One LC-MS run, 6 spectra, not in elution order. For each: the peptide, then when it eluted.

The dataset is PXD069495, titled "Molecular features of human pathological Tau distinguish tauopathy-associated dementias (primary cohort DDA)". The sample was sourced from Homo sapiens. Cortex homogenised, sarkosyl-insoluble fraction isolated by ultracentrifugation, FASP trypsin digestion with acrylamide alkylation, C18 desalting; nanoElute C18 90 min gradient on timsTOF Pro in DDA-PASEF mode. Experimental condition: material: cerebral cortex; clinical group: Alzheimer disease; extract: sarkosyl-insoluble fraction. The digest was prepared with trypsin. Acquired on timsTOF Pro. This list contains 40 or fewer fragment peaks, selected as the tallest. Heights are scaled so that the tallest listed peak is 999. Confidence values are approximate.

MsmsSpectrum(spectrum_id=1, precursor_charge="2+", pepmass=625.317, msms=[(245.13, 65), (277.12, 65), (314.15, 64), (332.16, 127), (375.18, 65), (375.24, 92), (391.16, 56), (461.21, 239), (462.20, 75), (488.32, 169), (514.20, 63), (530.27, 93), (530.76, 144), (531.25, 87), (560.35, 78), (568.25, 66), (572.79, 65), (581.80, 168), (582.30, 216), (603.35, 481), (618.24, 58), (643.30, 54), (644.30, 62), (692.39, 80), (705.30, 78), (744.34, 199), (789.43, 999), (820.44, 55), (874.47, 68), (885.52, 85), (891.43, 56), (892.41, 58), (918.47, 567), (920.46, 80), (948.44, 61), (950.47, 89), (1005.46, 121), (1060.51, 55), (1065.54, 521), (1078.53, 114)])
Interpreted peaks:
y3 375.24
y4 488.32
y5 603.35
y6 789.43
y7 918.47
y8 1065.54
y9(2+) 581.80
b3 332.16
b4 461.21
y9-H2O(2+) 572.79
b3-H2O 314.15
internal PF 245.13
internal FE 277.12
y9(2+) 13C 582.30
Interpretation: SPFEWDIVTR
Certainty: 99%
Not ruled out: n/a
RT: 72.4 min

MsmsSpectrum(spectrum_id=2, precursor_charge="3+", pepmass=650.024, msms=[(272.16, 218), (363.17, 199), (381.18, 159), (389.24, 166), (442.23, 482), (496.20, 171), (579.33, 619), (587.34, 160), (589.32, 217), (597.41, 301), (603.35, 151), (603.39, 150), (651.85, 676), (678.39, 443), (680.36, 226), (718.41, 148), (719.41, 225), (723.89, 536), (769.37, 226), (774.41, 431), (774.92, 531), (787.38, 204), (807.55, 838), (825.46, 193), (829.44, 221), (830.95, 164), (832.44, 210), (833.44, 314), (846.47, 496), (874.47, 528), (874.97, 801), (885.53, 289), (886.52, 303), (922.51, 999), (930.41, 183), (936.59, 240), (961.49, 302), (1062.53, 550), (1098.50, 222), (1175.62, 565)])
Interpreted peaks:
y3 389.24
y7 832.44
y8 961.49
y9 1062.53
y10 1175.62
y13(2+) 723.89
y14(2+) 774.41
y15(2+) 830.95
y16(2+) 874.47
b6 589.32
b9 886.52
b13(2+) 680.36
y17-NH3(2+) 922.51
internal SAL 272.16
y14(2+) 13C 774.92
y16(2+) 13C 874.97
Interpretation: SISITSALLTEKDAELEK
Certainty: 99%
Not ruled out: n/a
RT: 68.2 min

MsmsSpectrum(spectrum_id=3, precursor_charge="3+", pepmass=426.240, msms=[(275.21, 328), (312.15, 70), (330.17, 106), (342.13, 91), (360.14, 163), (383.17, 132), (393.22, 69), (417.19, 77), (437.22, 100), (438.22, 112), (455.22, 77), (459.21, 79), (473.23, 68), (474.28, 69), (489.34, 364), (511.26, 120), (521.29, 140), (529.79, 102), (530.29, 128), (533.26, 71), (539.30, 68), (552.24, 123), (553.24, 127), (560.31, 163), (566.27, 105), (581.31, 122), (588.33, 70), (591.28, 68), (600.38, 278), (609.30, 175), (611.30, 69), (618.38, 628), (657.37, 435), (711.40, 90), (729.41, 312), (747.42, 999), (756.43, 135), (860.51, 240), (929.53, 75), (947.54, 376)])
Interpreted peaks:
y2 275.21
y4 489.34
y5 618.38
y6 747.42
y7 860.51
y8 947.54
y8(2+) 474.28
y10(2+) 588.33
b3 330.17
b4 417.19
y5-H2O 600.38
y6-H2O 729.41
y8-H2O 929.53
y9-H2O(2+) 529.79
b3-H2O 312.15
internal EET-H2O 342.13
internal EET 360.14
internal ESLE 459.21
internal LEET 473.23
y9-H2O(2+) 13C 530.29
Interpretation: TVESLEETLKK
Certainty: 99%
Not ruled out: n/a
RT: 35.3 min

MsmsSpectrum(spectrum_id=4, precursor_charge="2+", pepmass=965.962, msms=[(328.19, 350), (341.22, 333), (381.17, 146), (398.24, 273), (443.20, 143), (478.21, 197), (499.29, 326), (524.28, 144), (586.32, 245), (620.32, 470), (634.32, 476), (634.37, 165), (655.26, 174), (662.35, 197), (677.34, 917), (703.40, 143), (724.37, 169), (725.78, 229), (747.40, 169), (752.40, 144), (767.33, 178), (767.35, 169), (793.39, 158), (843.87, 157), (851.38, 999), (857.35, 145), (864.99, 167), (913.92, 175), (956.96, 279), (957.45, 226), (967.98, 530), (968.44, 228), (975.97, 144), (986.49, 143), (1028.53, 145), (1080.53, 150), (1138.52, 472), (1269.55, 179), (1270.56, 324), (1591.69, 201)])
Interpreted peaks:
y5 620.32
y6 677.34
y7 851.38
y9 1138.52
y10 1269.55
y12(2+) 767.33
b3 341.22
b4 398.24
b5 499.29
b6 662.35
b7 793.39
b9 1080.53
y14-NH3(2+) 843.87
parent-H2O(2+) 956.96
parent-NH3(2+) 957.45
Interpretation: NLIGTYMC[+71.0371]IC[+71.0371]GPGYQR
Certainty: 99%
Not ruled out: n/a
RT: 72.8 min

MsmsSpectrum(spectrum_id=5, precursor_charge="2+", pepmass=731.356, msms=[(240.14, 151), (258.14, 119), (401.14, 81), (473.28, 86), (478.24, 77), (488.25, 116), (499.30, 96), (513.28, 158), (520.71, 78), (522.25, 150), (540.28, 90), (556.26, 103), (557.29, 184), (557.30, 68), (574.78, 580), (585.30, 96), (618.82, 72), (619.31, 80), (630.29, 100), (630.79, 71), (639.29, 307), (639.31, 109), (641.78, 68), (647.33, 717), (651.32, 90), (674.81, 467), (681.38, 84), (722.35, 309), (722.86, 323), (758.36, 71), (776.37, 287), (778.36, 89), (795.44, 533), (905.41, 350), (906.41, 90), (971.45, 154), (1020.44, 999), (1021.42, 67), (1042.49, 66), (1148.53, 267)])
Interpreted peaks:
y4 473.28
y5 647.33
y6 776.37
y7 905.41
y8 1020.44
y9 1148.53
y9(2+) 574.78
y10(2+) 639.29
y11(2+) 674.81
b5 557.29
y5-NH3 630.29
y6-H2O 758.36
y10-NH3(2+) 630.79
parent-H2O(2+) 722.35
internal EK-H2O 240.14
internal EK 258.14
Interpretation: LAEKDEEC[+71.0371]ANLR
Certainty: 99%
Not ruled out: n/a
RT: 20.7 min

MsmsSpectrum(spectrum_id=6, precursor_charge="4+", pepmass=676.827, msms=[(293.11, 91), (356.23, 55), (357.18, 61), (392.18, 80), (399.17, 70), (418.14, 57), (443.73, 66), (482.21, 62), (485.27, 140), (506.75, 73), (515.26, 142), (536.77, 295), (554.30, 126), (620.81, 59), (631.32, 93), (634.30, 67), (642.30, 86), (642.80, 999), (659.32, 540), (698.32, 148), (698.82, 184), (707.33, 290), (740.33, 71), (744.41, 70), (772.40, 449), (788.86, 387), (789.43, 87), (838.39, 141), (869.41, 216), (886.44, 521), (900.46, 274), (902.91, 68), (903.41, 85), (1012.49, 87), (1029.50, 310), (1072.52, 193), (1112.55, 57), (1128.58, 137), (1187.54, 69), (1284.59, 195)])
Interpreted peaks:
y8 886.44
y8(2+) 443.73
y9 1072.52
y9(2+) 536.77
y10 1187.54
y11 1284.59
y11(2+) 642.80
y12(2+) 707.33
y13(2+) 788.86
y14(2+) 838.39
y15(2+) 902.91
b3 356.23
b4 485.27
b5 659.32
b6 772.40
b7 900.46
b8 1029.50
b8(2+) 515.26
b9 1128.58
y8-NH3 869.41
y11-NH3(2+) 634.30
y12-H2O(2+) 698.32
y12-NH3(2+) 698.82
b5-NH3 642.30
b8-NH3 1012.49
a5 631.32
a6 744.41
internal YE 293.11
internal LNE 357.18
internal EVY 392.18
y15(2+) 13C 903.41
Interpretation: KLNEC[+71.0371]LQEVYEPDWPGRDEANK
Certainty: 99%
Not ruled out: n/a
RT: 58.2 min